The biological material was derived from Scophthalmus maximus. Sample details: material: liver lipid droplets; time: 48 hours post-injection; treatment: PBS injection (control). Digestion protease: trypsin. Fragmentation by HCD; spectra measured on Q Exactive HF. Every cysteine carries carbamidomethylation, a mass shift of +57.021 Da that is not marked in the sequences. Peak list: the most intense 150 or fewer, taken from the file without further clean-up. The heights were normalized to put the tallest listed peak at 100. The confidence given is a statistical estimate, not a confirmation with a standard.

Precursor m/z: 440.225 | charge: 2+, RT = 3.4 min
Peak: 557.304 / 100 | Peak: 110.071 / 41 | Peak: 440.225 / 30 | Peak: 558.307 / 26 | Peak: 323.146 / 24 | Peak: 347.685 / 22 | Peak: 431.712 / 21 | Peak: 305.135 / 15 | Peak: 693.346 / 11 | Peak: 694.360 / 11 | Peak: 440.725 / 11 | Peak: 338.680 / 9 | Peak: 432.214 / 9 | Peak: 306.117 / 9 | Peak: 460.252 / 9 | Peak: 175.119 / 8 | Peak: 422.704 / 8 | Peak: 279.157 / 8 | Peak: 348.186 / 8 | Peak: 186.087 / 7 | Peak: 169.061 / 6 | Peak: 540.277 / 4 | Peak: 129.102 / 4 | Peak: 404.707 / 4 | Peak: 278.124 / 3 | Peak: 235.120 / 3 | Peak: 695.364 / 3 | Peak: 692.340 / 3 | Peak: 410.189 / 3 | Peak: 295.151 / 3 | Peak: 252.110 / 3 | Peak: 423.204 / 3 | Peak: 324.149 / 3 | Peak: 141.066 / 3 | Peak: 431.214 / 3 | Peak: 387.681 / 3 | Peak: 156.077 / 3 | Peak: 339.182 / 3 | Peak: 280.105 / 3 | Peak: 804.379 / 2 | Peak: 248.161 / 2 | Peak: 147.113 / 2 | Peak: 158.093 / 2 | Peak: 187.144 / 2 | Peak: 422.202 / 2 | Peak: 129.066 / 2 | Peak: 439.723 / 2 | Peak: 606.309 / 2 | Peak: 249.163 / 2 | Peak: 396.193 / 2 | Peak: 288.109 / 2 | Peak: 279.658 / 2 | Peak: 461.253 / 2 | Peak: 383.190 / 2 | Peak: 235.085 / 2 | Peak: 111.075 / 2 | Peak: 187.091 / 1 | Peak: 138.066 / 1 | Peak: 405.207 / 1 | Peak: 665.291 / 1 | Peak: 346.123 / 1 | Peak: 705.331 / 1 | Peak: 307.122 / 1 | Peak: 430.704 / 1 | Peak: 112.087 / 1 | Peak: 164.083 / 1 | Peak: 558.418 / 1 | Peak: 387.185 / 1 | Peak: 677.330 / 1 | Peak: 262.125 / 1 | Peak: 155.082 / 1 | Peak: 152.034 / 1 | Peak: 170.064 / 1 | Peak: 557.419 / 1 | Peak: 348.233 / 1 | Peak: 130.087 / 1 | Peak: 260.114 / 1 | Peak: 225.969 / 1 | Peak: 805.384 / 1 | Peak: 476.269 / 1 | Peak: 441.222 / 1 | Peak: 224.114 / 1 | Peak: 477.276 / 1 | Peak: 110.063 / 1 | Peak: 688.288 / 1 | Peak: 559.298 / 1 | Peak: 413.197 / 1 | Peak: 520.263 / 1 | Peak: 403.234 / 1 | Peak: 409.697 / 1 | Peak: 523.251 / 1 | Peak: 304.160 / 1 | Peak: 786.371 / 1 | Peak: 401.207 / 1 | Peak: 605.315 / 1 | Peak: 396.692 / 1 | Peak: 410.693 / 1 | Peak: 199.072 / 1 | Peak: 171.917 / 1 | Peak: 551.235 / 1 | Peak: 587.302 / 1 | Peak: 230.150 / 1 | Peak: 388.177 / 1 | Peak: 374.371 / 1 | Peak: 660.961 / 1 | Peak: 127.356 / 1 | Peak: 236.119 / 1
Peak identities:
557.304 → y5
110.071 → Imm-H
440.225 → p²⁺
558.307 → y5+i
323.146 → b3
347.685 → y6²⁺
431.712 → p-NH3²⁺
305.135 → b3-H2O
694.360 → y6
440.725 → p²⁺+i
338.680 → y6-H2O²⁺
432.214 → p-NH3²⁺+i
306.117 → b3-NH3
460.252 → y4
175.119 → y1
279.157 → y5²⁺
348.186 → y6²⁺+i
186.087 → b2
169.061 → b2-NH3
540.277 → y5-NH3
404.707 → y7²⁺
235.120 → int. HP
695.364 → y6+i
295.151 → a3
252.110 → int. NH
324.149 → b3+i
339.182 → y6-H2O²⁺+i
158.093 → a2
396.193 → y7-NH3²⁺
279.658 → y5²⁺+i
461.253 → y4+i
383.190 → int. PGVE
111.075 → Imm-H+i
187.091 → b2+i
405.207 → y7²⁺+i
705.331 → b7
307.122 → b3-NH3+i
112.087 → Imm-R-NH3
677.330 → y6-NH3
155.082 → int. PG
170.064 → b2-NH3+i
441.222 → p²⁺+2i
224.114 → int. NH-CO
403.234 → y3
304.160 → y2
396.692 → y7-NH3²⁺+i
First choice: ANHPGVER 0.99
Mods: none | Chemical formula: C36H58N14O12 | Bond coverage: 7 of 7 | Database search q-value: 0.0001